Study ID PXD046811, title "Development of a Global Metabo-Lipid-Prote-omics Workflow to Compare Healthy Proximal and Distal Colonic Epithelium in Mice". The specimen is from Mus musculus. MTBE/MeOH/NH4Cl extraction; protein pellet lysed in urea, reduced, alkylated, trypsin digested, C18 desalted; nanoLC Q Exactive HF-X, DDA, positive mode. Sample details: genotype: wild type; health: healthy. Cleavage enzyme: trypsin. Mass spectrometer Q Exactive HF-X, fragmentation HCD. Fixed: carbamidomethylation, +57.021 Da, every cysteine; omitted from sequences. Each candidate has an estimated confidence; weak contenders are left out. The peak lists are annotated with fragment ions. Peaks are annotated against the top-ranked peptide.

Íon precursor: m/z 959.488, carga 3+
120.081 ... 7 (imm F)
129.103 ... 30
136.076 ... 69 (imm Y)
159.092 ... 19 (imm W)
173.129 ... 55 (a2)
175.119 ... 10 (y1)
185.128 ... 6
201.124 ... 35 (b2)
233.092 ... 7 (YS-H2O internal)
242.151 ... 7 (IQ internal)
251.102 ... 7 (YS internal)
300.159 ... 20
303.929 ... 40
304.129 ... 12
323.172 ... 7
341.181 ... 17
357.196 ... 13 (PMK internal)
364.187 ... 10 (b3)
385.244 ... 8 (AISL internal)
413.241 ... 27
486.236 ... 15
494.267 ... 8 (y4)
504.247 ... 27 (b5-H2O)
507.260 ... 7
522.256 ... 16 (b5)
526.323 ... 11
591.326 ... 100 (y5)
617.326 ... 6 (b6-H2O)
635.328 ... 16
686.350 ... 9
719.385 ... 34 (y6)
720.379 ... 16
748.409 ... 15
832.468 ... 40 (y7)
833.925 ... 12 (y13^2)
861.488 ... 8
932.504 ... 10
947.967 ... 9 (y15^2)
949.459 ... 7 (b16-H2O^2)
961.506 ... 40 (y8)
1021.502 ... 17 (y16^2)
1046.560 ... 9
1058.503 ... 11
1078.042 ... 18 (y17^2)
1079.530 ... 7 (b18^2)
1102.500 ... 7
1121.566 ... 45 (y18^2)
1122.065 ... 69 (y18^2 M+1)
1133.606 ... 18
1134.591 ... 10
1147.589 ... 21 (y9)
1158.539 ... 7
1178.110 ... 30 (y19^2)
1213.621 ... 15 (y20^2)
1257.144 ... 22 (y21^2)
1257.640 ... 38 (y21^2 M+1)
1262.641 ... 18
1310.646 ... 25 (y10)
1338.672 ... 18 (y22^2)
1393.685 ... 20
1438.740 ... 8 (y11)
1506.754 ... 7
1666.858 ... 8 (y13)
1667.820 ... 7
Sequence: SLYSAISLFNNPMKYWEIQPATFR - 0.99
Mods: none
Molecular formula: C135H198N32O36S
Monoisotopic mass: 2875.4367 Da
Matched intensity: 70%
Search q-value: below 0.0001
Likely co-fragmented peptide: ALDLLMESNAIIQSMAAK, charge 2, m/z 960.00; its peaks: 185.128 -> b2 | 413.241 -> b4 | 507.260 -> y5 | 526.323 -> b5 | 861.488 -> y8 | 1046.560 -> y10 | 1133.606 -> y11 | 1262.641 -> y12 | 1393.685 -> y13